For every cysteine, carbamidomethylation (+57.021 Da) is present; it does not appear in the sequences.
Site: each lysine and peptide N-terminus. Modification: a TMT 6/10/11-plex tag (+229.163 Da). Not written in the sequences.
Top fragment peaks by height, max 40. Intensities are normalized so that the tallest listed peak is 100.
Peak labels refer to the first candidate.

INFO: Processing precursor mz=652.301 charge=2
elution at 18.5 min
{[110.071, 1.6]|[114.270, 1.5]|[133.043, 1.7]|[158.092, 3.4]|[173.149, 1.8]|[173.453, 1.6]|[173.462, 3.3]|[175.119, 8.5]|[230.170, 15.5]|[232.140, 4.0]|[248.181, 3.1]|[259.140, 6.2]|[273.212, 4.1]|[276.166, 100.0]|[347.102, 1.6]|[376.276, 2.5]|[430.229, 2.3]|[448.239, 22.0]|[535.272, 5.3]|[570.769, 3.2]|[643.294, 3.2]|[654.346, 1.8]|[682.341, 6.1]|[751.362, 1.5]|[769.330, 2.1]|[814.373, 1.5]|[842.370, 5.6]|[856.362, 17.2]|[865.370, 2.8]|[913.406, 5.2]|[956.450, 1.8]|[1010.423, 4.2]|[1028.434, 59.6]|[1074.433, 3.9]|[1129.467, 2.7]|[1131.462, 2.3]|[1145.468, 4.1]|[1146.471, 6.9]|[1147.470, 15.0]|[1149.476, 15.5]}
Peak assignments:
175.12 → y1 +R
276.17 → y2 +T
769.33 → y6
856.36 → y7 +S
448.24 → b1 +W(diox)
535.27 → b2 +S
682.34 → b3 +F
842.37 → b4 +C
913.41 → b5 +A
1028.43 → b6 +D
158.09 → y1-NH3
259.14 → y2-NH3
1010.42 → b6-H2O
654.35 → a3
814.37 → a4
643.29 → precursor-H2O++
347.10 → CAD internal
133.04 → imm. C(cam)
230.17 → intact tag
Sequence: W(diox)SFCADTR - 90%
Modifications: dioxidation on W1
Calculated mass: 1302.5866 Da
Share of listed intensity explained: 76%
Cleavages seen: 7 of 7
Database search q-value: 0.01
Species: Homo sapiens
Measured neutral mass: 1302.587 Da

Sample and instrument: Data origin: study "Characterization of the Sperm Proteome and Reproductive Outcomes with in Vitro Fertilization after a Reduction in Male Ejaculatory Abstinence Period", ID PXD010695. Sample origin: Homo sapiens. The sample: material: sperm from semen; clinical group: normal. Enzyme: trypsin. Fragmentation was carried out by HCD, with Orbitrap Fusion as the instrument.